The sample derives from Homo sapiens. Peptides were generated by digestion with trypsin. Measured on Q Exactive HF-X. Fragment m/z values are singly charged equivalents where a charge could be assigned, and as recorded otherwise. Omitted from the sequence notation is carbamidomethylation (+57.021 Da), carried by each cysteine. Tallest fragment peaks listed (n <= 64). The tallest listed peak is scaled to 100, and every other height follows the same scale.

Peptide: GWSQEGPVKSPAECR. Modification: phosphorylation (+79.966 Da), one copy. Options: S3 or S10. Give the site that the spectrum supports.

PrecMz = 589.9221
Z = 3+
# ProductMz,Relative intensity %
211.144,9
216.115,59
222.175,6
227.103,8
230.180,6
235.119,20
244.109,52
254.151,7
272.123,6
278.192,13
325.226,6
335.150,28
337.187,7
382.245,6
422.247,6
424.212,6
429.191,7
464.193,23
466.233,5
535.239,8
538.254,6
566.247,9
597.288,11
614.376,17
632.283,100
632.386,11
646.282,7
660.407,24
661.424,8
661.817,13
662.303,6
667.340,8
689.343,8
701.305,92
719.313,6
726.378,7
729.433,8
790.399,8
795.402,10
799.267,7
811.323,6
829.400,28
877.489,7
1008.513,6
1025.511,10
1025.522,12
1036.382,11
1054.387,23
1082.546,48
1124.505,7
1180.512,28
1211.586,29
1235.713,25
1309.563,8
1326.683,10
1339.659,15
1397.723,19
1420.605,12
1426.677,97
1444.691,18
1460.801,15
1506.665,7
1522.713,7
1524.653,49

The peptide is GWSQEGPVKS[Phospho]PAECR; the site is S10. The modification must be on S10, not on S3, to fit y10 at 1180.512 and y11 at 1309.563.

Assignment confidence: very strong, 99%
Fragment matches:
mz,ion
632.283,y5
1426.677,y13-H3PO4
701.305,y6-H3PO4
216.115,a2
244.109,b2
1524.653,y13
1082.546,y10-H3PO4
1211.586,y11-H3PO4
829.400,y7-H3PO4
1180.512,y10
335.150,y2
464.193,y3
1420.605,y12-NH3
1025.522,y9-H3PO4
1309.563,y11
254.151,int(GPV)
646.282,y11-H2O++
325.226,int(PVK)
382.245,int(GPVK)
719.313,y12++